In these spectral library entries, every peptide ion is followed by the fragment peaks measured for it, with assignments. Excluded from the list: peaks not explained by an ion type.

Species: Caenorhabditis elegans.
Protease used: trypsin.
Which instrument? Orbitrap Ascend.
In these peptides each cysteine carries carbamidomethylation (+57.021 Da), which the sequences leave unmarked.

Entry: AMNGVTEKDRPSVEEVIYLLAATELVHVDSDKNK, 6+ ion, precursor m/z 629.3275
136.076	75	Imm-Y
157.133	4	int LA-CO
175.090	14	a2
185.128	4	int LA
249.160	7	int IY-CO
261.156	5	y2
277.155	4	int IY
389.250	5	y3
471.734	4	y8++
473.218	3	b5
509.598	4	y14+++
521.270	3	y9++
547.293	7	y15+++
548.594	5	b15+++
577.812	7	y10++
581.617	7	b16+++
591.310	6	y5
619.311	11	b17+++
642.334	13	y11++
673.667	11	b18+++
692.857	43	y12++
706.332	6	y6
711.362	9	b19+++
719.371	8	y13-H2O++
728.376	65	y13++
754.889	13	y14-H2O++
755.390	15	y14-H2O++ 13C
763.894	100	y14++
805.407	6	y7
811.429	8	y15-H2O++
820.436	46	y15++
822.386	39	b15++
863.415	4	b16-NH3++
871.922	71	b16++
876.979	9	y16++
919.461	6	b17-H2O++
928.464	73	b17++
942.463	16	y8
958.507	3	y17++
1001.486	3	b18-NH3++
1009.996	41	b18++
1041.534	6	y9
1066.540	10	b19++
Estimated confidence: confident